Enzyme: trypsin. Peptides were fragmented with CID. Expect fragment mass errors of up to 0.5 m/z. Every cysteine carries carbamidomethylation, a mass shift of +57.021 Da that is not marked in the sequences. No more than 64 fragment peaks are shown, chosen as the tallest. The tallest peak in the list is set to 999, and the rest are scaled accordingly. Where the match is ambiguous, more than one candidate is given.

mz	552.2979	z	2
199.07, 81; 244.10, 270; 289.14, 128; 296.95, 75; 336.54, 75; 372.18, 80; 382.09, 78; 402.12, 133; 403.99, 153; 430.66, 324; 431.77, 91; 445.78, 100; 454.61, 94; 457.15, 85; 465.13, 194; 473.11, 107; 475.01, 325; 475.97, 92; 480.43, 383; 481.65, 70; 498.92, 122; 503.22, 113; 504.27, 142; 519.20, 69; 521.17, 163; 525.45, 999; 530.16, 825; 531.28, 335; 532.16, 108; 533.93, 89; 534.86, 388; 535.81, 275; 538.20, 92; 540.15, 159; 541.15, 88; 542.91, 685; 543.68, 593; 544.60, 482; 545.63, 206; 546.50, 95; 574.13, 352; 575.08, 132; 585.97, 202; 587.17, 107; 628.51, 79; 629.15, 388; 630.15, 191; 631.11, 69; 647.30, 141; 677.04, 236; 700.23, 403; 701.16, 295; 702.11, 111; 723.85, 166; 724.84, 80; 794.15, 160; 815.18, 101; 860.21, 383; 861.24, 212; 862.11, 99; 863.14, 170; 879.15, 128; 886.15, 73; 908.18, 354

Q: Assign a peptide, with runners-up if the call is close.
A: SGVCAVGALAAK (99%)

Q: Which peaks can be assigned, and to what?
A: b3 at 244.10; y3 at 289.14; y4 at 402.12; b4 at 403.99; y9(2+) at 430.66; y5 at 473.11; b5 at 475.01; b5+i at 475.97; y10(2+) at 480.43; y6 at 530.16; y6+i at 531.28; prec-H2O(2+) at 542.91; b6 at 574.13; b6+i at 575.08; y7 at 629.15; y7+i at 630.15; b7 at 631.11; y8 at 700.23; b9 at 815.18; y9 at 860.21; y9+i at 861.24; b10 at 886.15

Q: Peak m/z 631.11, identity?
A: For m/z 631.11, the assignment is b7: the first 7 residues (SGVCAVG), charge 1+.